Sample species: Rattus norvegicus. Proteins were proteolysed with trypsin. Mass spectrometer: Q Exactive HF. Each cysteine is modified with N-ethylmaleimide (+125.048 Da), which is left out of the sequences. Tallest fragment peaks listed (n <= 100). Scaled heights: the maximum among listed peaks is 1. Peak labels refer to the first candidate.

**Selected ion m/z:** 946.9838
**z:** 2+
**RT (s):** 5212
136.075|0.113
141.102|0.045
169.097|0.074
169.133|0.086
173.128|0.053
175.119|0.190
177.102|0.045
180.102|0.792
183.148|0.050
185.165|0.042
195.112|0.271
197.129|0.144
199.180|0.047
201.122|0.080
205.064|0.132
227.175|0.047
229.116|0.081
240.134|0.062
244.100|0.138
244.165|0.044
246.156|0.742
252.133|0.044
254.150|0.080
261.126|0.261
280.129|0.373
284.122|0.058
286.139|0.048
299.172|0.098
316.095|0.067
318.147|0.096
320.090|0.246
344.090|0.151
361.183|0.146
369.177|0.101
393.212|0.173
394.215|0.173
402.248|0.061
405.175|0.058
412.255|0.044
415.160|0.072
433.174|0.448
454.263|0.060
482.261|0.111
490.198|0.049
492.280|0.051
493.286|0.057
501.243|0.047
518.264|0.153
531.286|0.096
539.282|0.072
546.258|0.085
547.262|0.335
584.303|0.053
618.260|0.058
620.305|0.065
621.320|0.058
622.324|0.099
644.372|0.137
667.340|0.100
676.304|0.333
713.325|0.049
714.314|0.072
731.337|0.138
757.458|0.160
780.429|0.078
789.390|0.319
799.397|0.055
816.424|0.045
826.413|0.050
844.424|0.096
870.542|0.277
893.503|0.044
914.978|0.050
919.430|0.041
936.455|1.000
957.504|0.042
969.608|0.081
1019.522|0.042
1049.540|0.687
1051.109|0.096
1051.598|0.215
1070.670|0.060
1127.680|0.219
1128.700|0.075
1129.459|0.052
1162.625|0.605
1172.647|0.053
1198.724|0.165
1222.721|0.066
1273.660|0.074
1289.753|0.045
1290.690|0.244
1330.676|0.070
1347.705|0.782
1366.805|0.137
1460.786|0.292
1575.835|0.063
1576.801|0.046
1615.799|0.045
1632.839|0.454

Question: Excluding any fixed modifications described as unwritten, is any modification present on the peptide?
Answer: Yes, namely oxidation on M2.

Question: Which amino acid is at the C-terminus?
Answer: Arginine, symbol R.

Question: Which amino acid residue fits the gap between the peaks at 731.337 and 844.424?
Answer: Peak-to-peak difference 113.087; matches leucine or isoleucine (L/I), residue mass 113.084.

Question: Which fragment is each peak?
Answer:
mz,ion
936.455,y7
1347.705,y11
246.156,y2
1049.540,y8
1162.625,y9
1632.839,y14
433.174,b4
547.262,y4
676.304,y5
789.390,y6
1460.786,y12
261.126,b2
320.090,int M[+15.9949]GD
1290.690,y10
175.119,y1
518.264,a5
361.183,y3
197.129,b2-64
731.337,b7
205.064,int M[+15.9949]G
482.261,b5-64
369.177,b4-64
667.340,b7-64
299.172,int LGQ
318.147,b3
844.424,b8
546.258,b5
229.116,int DL
254.150,b3-64
201.122,int DL-28
780.429,b8-64
1273.660,y10-17
415.160,b4-18
714.314,b7-17
539.282,b6-64
1330.676,y11-17
826.413,b8-18
914.978,precursor-64(2+)
713.325,b7-18
286.139,int GDL
199.180,int LI-28
227.175,int LI
1615.799,y14-17
816.424,a8
412.255,int LGQL
893.503,b9-64
957.504,b9
919.430,y7-17

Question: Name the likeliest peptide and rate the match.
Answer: LM[+15.9949]GDLGQLIFLEWDAR
Assignment confidence: 0.99

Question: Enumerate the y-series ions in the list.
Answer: y1, y2, y3, y4, y5, y6, y7, y8, y9, y10, y11, y12 and y14.

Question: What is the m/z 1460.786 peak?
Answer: m/z 1460.786 represents y12, namely the last 12 residues (LGQLIFLEWDAR), charge 1+.

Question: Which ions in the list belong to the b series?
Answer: b2, b3, b4, b5, b7, b8 and b9.

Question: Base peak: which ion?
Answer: m/z: 936.455 | Ion: y7 | Description: the last 7 residues (FLEWDAR), charge 1+